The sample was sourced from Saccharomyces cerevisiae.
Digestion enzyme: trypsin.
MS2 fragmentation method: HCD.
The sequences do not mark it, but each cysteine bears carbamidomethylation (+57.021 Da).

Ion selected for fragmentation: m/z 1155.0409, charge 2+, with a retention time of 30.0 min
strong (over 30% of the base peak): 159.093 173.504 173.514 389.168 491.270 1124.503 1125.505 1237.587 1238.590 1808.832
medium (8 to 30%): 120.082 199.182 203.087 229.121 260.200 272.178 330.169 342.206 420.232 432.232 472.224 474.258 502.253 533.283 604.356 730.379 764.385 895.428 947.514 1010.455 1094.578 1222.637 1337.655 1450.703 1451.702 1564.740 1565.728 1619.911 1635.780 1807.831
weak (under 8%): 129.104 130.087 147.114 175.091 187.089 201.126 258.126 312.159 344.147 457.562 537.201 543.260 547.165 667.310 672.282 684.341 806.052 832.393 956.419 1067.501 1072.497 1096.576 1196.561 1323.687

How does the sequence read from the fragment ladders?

For precursor m/z 1155.0409 and charge 2+: neutral mass 2308.067 Da.

y ions read from the C-terminal end; the starting point is water plus a proton (19.018):
y1 147.114: +128.096 = K
y2 260.200: +113.086 = L/I
y3 420.232: +160.032 = C(+57.02)
y4 491.270: +71.038 = A
y5 604.356: +113.086 = L/I
y6 764.385: +160.029 = C(+57.02)
y7 895.428: +131.043 = M
y8 1010.455: +115.027 = D
y9 1124.503: +114.048 = N
y10 1237.587: +113.084 = L/I
y12 1450.703: +213.116 = possibly G + R, or N + V
y13 1564.740: +114.037 = N
y14 1635.780: +71.040 = A
y16 1807.831: +172.051 = possibly D + G
Going from the last y ion to the whole peptide (MH+): 501.24 = unidentified residues

b ions in order from the N-terminus, measured from a proton (1.007):
b2 203.087: +202.080 = possibly A + M, or T + T
b3 389.168: +186.081 = W
b4 502.253: +113.085 = L/I
b ion 1072.497: +570.244 = unidentified residues

These singly charged ions give only part of the sequence: (202.080 Da)WL(172.051 Da)AN(213.116 Da)LNDMCLACLK. Read L as L or I.

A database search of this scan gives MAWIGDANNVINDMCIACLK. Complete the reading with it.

MA weighs 202.078, for the gap of 202.080.
GD weighs 172.048, for the gap of 172.051.
NV weighs 213.111, for the gap of 213.116.
The whole peptide comes to 2308.047 Da, against 2308.067 measured.

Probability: 99%
Fragment annotation: y1-H2O 129.104, y1-NH3 130.087, y1 147.114, W immonium 159.093, a2 175.091, b2 203.087, internal AW 258.126, y2 260.200, b3 389.168, y3 420.232, internal WIGD 472.224, a4 474.258, y4 491.270, b4 502.253, y5 604.356, y6 764.385, y7 895.428, y8 1010.455, b10 1072.497, y9 1124.503, y9 isotope 1125.505, y10 1237.587, y10 isotope 1238.590, y12 1450.703, y12 isotope 1451.702, y13 1564.740, y14 1635.780, y16 1807.831